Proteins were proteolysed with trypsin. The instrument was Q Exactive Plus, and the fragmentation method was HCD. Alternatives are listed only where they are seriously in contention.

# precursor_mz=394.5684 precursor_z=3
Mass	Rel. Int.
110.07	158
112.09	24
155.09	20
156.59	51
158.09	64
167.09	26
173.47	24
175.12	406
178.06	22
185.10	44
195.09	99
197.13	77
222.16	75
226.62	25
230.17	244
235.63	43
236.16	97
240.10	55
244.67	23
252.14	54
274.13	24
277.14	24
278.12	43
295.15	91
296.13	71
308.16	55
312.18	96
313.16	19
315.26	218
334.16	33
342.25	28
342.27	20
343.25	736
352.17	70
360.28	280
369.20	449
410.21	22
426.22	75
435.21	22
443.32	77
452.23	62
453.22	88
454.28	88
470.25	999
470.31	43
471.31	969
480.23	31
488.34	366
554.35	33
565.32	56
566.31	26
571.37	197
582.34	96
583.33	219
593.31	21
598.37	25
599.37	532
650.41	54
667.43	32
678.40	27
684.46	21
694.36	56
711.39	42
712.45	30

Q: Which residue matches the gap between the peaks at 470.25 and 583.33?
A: The gap comes to 113.08. The residue that fits is leucine or isoleucine (L/I), residue mass 113.08.

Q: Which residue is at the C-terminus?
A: R = arginine.

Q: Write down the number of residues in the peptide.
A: Length: 8 residues.

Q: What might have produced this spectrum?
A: (tmt)-IQQLTGHR (confidence 99%)

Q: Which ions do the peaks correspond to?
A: 175.12 = y1, 312.18 = y2, 156.59 = y2^2+, 369.20 = y3, 185.10 = y3^2+, 470.25 = y4, 235.63 = y4^2+, 583.33 = y5, 711.39 = y6, 343.25 = b1, 471.31 = b2, 599.37 = b3, 712.45 = b4, 158.09 = y1-NH3, 295.15 = y2-NH3, 352.17 = y3-NH3, 452.23 = y4-H2O, 453.22 = y4-NH3, 226.62 = y4-H2O^2+, 565.32 = y5-H2O, 566.31 = y5-NH3, 694.36 = y6-NH3, 454.28 = b2-NH3, 582.34 = b3-NH3, 315.26 = a1, 443.32 = a2, 571.37 = a3, 684.46 = a4, 167.09 = internal GH-CO, 195.09 = internal GH, 278.12 = internal TGH-H2O, 296.13 = internal TGH, 110.07 = H immonium, 112.09 = R-NH3 immonium, 230.17 = whole tag

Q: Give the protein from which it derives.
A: Large ribosomal subunit protein mL50 (CTHT_0044990, G0S991, Chaetomium thermophilum), residues 312 to 319.

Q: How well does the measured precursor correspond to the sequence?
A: The theoretical value, m/z 394.5699, yields a relative error of -3.9 ppm.